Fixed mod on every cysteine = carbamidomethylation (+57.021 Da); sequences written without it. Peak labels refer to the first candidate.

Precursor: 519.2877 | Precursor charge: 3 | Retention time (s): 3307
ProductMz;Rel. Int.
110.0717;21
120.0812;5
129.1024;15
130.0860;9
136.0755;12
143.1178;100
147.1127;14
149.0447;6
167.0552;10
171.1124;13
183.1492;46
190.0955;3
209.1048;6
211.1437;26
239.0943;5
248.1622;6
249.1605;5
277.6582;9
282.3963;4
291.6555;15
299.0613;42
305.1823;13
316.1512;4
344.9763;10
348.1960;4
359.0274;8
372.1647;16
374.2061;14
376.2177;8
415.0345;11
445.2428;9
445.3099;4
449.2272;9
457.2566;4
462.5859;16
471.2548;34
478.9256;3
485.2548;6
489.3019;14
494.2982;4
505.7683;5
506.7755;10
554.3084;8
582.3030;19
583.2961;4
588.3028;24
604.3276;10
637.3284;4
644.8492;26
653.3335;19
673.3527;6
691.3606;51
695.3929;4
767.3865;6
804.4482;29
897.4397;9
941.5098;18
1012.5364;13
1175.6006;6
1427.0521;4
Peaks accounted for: y1 = 147.1127 | y2 = 248.1622 | y3 = 305.1823 | y4 = 376.2177 | y5 = 489.3019 | y6 = 604.3276 | y7 = 691.3606 | y8 = 804.4482 | y9 = 941.5098 | y9(2+) = 471.2548 | y10 = 1012.5364 | y10(2+) = 506.7755 | y11 = 1175.6006 | y11(2+) = 588.3028 | y12(2+) = 644.8492 | y13(3+) = 462.5859 | b2 = 171.1124 | y1-H2O = 129.1024 | y1-NH3 = 130.0860 | y7-H2O = 673.3527 | a2 = 143.1178 | int(IP-CO) = 183.1492 | int(AH) = 209.1048 | int(IP) = 211.1437 | int(ISD) = 316.1512 | int(YAH) = 372.1647 | int(PLY) = 374.2061 | int(PLYA) = 445.2428 | int(PLYAH) = 582.3030 | immonium H = 110.0717 | immonium Y = 136.0755
Suggested sequence: GIPLYAHISDLAGTK
Confidence: confident, 99%
Calculated mass: 1554.8406 Da
Precursor mass error: +0.4 ppm
Share of listed intensity explained: 72%
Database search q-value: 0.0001
Protein's organism: Aspergillus brasiliensis

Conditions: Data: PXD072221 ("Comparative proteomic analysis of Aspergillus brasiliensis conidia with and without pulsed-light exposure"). Biological source: Aspergillus brasiliensis CBS 101740. Experimental condition: strain: CBS 101740; material: conidia; treatment: pulsed light; dose: 1.24 J/cm2. Proteins were digested with trypsin. Spectrometer: Q Exactive HF.